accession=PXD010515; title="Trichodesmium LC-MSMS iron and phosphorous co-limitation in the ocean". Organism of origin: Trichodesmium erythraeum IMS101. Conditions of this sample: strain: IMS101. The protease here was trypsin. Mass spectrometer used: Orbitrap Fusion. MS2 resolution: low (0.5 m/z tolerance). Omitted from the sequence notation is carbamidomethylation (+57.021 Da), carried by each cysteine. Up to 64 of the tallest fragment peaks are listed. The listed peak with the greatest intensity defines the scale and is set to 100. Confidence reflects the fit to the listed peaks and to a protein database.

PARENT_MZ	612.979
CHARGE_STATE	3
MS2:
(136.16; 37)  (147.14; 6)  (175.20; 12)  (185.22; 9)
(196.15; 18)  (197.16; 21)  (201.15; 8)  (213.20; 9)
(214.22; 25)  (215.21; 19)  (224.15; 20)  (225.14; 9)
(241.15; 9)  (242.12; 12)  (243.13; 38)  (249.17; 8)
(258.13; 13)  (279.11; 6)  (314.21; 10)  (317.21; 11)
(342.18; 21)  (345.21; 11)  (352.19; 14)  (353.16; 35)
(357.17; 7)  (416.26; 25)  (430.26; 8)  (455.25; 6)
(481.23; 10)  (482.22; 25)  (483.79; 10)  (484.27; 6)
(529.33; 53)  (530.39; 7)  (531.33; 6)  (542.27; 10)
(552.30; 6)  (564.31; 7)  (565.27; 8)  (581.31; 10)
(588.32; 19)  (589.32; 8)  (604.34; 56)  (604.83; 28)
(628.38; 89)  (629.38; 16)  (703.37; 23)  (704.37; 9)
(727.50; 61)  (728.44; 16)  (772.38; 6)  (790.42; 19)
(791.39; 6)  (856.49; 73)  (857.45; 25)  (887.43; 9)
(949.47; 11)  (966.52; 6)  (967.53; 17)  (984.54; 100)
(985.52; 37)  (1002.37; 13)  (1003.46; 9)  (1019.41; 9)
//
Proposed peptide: IEVIEAYDNSN[Deamidated]GTLGIK
Estimated probability: 0.98
Molecular formula: C80H129N19O30 | Calculated monoisotopic mass: 1835.9153 Da | Backbone bonds with an ion: 10 of 16 | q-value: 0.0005 | Protein: Hemolysin-type calcium-binding region (Tery_0419, Q119E3) | Residues: 562-578 | Species: Trichodesmium erythraeum | Neutral mass: 1835.915 Da | Order not fixed by the main ion series: I1-E2, E5-Y7, D8-N9, G12-T13, G15-I16
Peak annotations: 147.14 is y1, 317.21 is y3, 430.26 is y4, 588.32 is y6, 703.37 is y7, 352.19 is y7(2+), 790.42 is y8, 1019.41 is y10, 243.13 is b2, 342.18 is b3, 455.25 is b4, 242.12 is y2-H2O, 772.38 is y8-H2O, 887.43 is y9-NH3, 314.21 is a3, 136.16 is immonium Y, 589.32 is y6+i, 791.39 is y8+i